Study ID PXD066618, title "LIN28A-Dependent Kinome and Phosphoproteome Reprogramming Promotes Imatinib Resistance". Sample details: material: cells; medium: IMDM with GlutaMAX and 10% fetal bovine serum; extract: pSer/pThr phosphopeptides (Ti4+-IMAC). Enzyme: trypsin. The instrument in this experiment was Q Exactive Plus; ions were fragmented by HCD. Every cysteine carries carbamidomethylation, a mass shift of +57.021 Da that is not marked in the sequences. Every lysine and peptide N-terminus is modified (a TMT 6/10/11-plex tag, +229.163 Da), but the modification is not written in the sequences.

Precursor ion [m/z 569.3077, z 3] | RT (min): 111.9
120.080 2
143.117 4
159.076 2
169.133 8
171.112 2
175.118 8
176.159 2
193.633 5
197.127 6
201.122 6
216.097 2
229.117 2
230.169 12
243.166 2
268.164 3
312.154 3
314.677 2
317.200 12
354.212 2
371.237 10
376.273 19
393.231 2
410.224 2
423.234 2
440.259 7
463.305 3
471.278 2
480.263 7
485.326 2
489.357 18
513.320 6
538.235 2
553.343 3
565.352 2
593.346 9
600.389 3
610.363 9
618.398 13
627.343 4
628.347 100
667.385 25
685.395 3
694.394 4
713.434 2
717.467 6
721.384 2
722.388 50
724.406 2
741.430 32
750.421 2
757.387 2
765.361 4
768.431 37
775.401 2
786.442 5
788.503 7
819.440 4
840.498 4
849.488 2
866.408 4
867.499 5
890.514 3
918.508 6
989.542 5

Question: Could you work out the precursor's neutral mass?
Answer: 1704.901 Da, obtained as 3 × (m/z − 1.00728).

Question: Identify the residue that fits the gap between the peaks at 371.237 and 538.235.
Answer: For a gap of 166.998, the match is serine (S) with phosphorylation, with residue mass 166.998.

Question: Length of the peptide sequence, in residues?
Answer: 14 residues.

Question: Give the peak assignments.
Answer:
- y1, 175.12
- y3, 371.24
- y4, 538.24
- y7, 765.36
- y8, 866.41
- b1, 317.20
- b3, 513.32
- b4, 628.35
- b5, 741.43
- b6, 840.50
- y3-NH3, 354.21
- y4-H3PO4, 440.26
- y5-H3PO4, 553.34
- y6-H3PO4, 610.36
- y7-H3PO4, 667.39
- y8-H3PO4, 768.43
- y9-H3PO4, 867.50
- a3, 485.33
- a5, 713.43
- int(GI-CO), 143.12
- int(TG), 159.08
- int(PV-CO), 169.13
- int(GI), 171.11
- int(PV), 197.13
- int(VT), 201.12
- int(TGG), 216.10
- int(DI), 229.12
- int(PVD), 312.15
- tag ion, 230.17

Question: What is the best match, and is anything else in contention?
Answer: SPVDIVTGGIS[Phospho]PVR (99%)
Apparently also in the isolation window: YSLEPVAVELK (3+, m/z 569.34): y1 376.27, b2 480.26, y2 489.36, b3 593.35, y3 618.40, y4 717.47, b4 722.39, y5 788.50, b5 819.44, b6 918.51, b7 989.54